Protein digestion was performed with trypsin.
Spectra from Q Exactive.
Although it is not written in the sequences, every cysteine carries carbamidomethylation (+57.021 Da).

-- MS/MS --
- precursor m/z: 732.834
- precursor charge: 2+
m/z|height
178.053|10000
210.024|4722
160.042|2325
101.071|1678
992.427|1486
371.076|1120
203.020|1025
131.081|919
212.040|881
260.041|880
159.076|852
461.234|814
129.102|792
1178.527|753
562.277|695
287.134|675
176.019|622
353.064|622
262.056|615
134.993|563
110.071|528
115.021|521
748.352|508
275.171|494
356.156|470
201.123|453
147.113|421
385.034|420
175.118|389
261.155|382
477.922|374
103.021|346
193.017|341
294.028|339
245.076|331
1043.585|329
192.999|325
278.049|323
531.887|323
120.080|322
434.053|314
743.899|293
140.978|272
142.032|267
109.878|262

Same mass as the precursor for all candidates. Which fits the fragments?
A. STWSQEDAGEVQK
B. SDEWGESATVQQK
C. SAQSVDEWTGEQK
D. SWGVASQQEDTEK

C - SAQSVDEWTGEQK. The matched b and y ions number 2 for A, 2 for B, 9 for C and 1 for D.

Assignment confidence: 99%
Fragment matches: imm Q 101.071, y8 992.427, a2 131.081, b2 159.076, y4 461.234, y1-H2O 129.102, y10 1178.527, y5 562.277, b3 287.134, y6 748.352, y2 275.171, b4-H2O 356.156, y1 147.113